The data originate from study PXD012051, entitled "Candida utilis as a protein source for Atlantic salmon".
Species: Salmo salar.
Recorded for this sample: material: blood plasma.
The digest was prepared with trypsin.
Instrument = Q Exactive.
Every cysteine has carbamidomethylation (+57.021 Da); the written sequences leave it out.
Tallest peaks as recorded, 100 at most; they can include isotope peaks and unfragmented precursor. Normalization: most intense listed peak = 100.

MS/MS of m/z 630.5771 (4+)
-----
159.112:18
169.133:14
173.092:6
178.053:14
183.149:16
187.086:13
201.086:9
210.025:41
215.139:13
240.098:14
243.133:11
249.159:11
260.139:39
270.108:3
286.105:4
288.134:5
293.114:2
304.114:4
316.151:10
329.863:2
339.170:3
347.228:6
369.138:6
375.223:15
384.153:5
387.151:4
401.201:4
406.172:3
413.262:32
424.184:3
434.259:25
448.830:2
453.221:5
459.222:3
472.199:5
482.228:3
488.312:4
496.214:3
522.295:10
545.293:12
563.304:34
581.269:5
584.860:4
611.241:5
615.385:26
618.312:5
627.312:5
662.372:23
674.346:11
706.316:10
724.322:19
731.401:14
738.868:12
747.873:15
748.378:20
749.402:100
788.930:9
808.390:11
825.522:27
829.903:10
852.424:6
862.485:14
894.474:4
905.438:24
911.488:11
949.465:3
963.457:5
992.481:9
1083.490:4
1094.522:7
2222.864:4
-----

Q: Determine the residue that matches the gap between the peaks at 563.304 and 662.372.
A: The spacing comes out at 99.068. That corresponds to valine (V), residue mass 99.068.

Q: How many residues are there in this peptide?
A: A total of 23 residues.

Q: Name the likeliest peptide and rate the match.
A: AEADHSLKLEGTLEYISVESSIK (very high)

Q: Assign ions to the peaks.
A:
y7	749.402
y5	563.304
y4	434.259
y6	662.372
b14 2+ iso1	748.378
b7	724.322
b14 2+	747.873
y8	862.485
y7-H2O	731.401
b14-H2O 2+	738.868
y5-H2O	545.293
b13-H2O 2+	674.346
b7-H2O	706.316
internal SVE	316.151
b2	201.086
a2	173.092
y3	347.228
b8	852.424
b4-H2O	369.138
b6	611.241
internal LEGT	401.201
internal ESS-H2O	286.105
b4	387.151
internal ESS	304.114